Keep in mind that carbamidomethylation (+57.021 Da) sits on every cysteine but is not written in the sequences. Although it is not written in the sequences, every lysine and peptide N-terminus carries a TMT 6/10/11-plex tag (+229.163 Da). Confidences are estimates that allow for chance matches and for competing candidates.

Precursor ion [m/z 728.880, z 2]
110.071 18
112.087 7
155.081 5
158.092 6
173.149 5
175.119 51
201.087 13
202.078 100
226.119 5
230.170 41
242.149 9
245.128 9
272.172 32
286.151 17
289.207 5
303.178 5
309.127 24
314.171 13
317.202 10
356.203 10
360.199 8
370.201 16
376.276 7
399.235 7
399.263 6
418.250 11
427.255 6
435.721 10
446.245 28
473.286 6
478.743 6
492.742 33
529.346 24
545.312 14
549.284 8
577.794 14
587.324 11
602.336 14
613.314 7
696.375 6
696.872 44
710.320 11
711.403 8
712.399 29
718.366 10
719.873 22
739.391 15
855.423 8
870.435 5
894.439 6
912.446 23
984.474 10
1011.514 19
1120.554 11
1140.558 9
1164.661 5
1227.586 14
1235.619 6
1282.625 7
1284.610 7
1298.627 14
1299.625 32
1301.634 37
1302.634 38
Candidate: SEVGHMNLGAGR
Estimated probability: 99%
Runners-up: none
Modified residues: only the fixed ones | Elemental formula: C57[13C]4H102N19[15N]O19S | Matched intensity: 46% | Bond coverage: 11 of 11 | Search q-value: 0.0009 | Measured neutral mass: 1455.745 Da | Peptide ends: one end was not made by the enzyme | Order taken from the database: none
Annotated peaks:
110.071 18 imm(H)
112.087 7 imm(R-NH3)
155.081 5 unknown
158.092 6 y1-NH3
173.149 5 unknown
175.119 51 y1
201.087 13 unknown
202.078 100 unknown
226.119 5 unknown
230.170 41 cleaved tag
242.149 9 int LGA
245.128 9 unknown
272.172 32 unknown
286.151 17 y3-NH3
289.207 5 a1
303.178 5 y3
309.127 24 unknown
314.171 13 unknown
317.202 10 b1
356.203 10 unknown
360.199 8 y4
370.201 16 unknown
376.276 7 unknown
399.235 7 unknown
399.263 6 unknown
418.250 11 a2
427.255 6 unknown
435.721 10 b6²⁺
446.245 28 b2
473.286 6 y5
478.743 6 unknown
492.742 33 b7²⁺
529.346 24 unknown
545.312 14 b3
549.284 8 b8²⁺
577.794 14 b9²⁺
587.324 11 y6
602.336 14 b4
613.314 7 b10²⁺
696.375 6 unknown
696.872 44 unknown
710.320 11 unknown
711.403 8 a5
712.399 29 unknown
718.366 10 y7
719.873 22 precursor-H2O²⁺
739.391 15 b5
855.423 8 y8
870.435 5 b6
894.439 6 unknown
912.446 23 y9
984.474 10 b7
1011.514 19 y10
1120.554 11 unknown
1140.558 9 y11
1164.661 5 unknown
1227.586 14 unknown
1235.619 6 unknown
1282.625 7 unknown
1284.610 7 unknown
1298.627 14 unknown
1299.625 32 unknown
1301.634 37 unknown
1302.634 38 unknown

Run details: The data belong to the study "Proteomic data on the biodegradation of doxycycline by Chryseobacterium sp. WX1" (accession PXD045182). Sample source (organism): Chryseobacterium sp. P567. Experimental condition: strain: WX1; material: cells; time: 24 h; medium: doxycycline degradation medium. Proteins were subjected to digestion with trypsin. Spectra were recorded on Orbitrap Exploris 480 using HCD fragmentation.